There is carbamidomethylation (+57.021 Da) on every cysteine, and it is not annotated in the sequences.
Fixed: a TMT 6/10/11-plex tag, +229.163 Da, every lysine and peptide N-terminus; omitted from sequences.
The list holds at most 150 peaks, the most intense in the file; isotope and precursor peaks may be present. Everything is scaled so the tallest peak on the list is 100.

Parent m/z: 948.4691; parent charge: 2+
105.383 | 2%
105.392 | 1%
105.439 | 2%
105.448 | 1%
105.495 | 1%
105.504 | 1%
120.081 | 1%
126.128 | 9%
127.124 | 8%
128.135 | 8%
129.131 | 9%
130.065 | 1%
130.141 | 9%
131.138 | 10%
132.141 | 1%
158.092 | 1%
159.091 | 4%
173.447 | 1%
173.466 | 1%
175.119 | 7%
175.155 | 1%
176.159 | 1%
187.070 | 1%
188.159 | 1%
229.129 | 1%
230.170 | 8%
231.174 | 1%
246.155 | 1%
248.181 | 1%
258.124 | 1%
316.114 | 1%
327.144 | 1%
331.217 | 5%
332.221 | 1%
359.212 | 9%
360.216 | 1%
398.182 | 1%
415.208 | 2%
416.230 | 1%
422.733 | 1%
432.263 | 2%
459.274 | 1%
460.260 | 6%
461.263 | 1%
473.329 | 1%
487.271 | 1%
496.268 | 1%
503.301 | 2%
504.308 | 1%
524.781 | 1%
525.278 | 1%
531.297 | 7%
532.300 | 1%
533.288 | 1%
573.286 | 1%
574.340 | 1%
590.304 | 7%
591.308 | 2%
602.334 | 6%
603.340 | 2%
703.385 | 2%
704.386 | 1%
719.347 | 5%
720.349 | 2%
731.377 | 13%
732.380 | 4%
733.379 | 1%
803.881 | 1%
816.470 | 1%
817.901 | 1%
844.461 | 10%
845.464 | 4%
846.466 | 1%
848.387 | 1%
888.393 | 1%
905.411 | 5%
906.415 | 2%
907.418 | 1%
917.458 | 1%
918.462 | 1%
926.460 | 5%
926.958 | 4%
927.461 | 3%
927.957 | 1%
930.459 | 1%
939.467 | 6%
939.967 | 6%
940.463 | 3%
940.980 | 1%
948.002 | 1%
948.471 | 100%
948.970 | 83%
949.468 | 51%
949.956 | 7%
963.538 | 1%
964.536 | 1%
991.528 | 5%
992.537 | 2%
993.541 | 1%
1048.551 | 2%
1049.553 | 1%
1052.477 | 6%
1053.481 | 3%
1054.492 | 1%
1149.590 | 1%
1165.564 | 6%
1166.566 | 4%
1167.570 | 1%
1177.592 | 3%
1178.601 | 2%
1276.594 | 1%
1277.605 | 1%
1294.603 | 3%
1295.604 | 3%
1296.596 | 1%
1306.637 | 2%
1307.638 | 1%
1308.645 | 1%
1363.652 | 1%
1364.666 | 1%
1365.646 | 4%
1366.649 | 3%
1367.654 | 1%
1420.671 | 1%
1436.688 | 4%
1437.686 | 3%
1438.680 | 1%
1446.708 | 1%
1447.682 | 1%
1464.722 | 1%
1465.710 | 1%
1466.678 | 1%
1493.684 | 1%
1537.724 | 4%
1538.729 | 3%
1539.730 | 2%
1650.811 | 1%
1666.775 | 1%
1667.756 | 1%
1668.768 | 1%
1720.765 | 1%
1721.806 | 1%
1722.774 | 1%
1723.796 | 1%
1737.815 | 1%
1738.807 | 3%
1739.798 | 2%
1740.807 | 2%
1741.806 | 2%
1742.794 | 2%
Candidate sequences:
1) ETAAELFGEEGTWAR, probability 0.99
Mods: only the fixed ones | Calculated monoisotopic mass: 1894.9264 Da | Precursor error: -1.4 ppm | Intensity explained: 89% | Bonds covered: 13 of 14 | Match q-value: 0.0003 | Measured neutral mass: 1894.924 Da | Residues whose order the peaks leave open: T12-W13
Annotation: 120.081 -> Imm-F, 126.128 -> reporter ion, 127.124 -> reporter ion, 128.135 -> reporter ion, 129.131 -> reporter ion, 130.141 -> reporter ion, 131.138 -> reporter ion, 132.141 -> reporter ion iso1, 158.092 -> y1-NH3, 159.091 -> Imm-W, 175.119 -> y1, 187.070 -> int(GE), 229.129 -> y2-NH3, 230.170 -> tag ion, 231.174 -> tag ion iso1, 246.155 -> y2, 258.124 -> int(WA), 316.114 -> int(GEE), 331.217 -> a1, 332.221 -> a1 iso1, 359.212 -> b1, 360.216 -> b1 iso1, 415.208 -> y3-NH3, 432.263 -> a2, 460.260 -> b2, 461.263 -> b2 iso1, 503.301 -> a3, 504.308 -> a3 iso1, 531.297 -> b3, 532.300 -> b3 iso1, 533.288 -> y4, 574.340 -> a4, 590.304 -> y5, 591.308 -> y5 iso1, 602.334 -> b4, 603.340 -> b4 iso1, 703.385 -> a5, 704.386 -> a5 iso1, 719.347 -> y6, 720.349 -> y6 iso1, 731.377 -> b5, 732.380 -> b5 iso1, 733.379 -> b5 iso2, 816.470 -> a6, 844.461 -> b6, 845.464 -> b6 iso1, 846.466 -> b6 iso2, 848.387 -> y7, 905.411 -> y8, 906.415 -> y8 iso1, 907.418 -> y8 iso2, 939.467 -> precursor-H2O++, 939.967 -> precursor-H2O++ iso1, 940.463 -> precursor-H2O++ iso2, 948.471 -> precursor++, 948.970 -> precursor++ iso1, 949.468 -> precursor++ iso2, 963.538 -> a7, 964.536 -> a7 iso1, 991.528 -> b7, 992.537 -> b7 iso1, 993.541 -> b7 iso2, 1048.551 -> b8, 1049.553 -> b8 iso1, 1052.477 -> y9, 1053.481 -> y9 iso1, 1054.492 -> y9 iso2, 1149.590 -> a9, 1165.564 -> y10, 1166.566 -> y10 iso1, 1167.570 -> y10 iso2, 1177.592 -> b9, 1178.601 -> b9 iso1, 1276.594 -> y11-H2O, 1277.605 -> y11-H2O iso1, 1294.603 -> y11, 1295.604 -> y11 iso1, 1296.596 -> y11 iso2, 1306.637 -> b10, 1307.638 -> b10 iso1, 1308.645 -> b10 iso2, 1363.652 -> b11, 1364.666 -> b11 iso1, 1365.646 -> y12, 1366.649 -> y12 iso1, 1367.654 -> y12 iso2, 1436.688 -> y13, 1437.686 -> y13 iso1, 1438.680 -> y13 iso2, 1537.724 -> y14, 1538.729 -> y14 iso1, 1539.730 -> y14 iso2, 1721.806 -> b14

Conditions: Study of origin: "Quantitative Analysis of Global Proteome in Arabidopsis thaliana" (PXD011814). Taxonomy: Arabidopsis thaliana. Conditions of this sample: material: seedling. The digestion used trypsin. For these measurements the instrument was Q Exactive and fragmentation was done by HCD.